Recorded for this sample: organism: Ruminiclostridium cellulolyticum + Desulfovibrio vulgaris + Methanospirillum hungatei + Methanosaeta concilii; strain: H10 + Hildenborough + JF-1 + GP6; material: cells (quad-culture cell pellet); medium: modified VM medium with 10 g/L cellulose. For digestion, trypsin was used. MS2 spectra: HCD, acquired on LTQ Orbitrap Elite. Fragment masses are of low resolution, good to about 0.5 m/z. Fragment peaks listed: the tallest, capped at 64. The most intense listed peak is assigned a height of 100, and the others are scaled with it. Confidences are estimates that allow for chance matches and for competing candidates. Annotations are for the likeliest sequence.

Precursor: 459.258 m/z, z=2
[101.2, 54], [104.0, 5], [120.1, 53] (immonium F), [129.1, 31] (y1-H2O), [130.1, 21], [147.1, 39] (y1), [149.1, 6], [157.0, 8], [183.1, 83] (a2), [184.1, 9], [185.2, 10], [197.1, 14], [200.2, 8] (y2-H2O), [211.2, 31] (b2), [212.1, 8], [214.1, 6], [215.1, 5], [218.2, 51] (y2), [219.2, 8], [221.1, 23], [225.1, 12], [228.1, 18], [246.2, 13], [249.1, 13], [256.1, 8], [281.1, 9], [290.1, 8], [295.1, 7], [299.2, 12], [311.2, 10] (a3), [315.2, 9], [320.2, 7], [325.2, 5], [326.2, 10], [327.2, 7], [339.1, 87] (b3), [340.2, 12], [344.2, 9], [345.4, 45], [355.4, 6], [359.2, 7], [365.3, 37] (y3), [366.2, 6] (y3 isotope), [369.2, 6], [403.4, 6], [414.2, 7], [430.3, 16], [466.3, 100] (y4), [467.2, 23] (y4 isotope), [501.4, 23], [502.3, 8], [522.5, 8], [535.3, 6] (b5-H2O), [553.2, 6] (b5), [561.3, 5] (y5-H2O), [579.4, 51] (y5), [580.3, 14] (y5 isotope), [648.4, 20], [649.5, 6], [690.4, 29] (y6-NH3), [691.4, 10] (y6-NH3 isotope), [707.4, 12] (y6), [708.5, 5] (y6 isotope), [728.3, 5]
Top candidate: [Gln->pyro-Glu]-QVQITFAK [99%]
Modifications: cyclisation to pyroglutamate on the N-terminus; Calculated mass: 916.5018 Da; Bond coverage: 6 of 7; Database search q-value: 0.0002; Source protein: SLH domain-containing protein (Ccel_3398, B8I1Q1); Position in protein: 240-247; Precursor neutral mass: 916.501 Da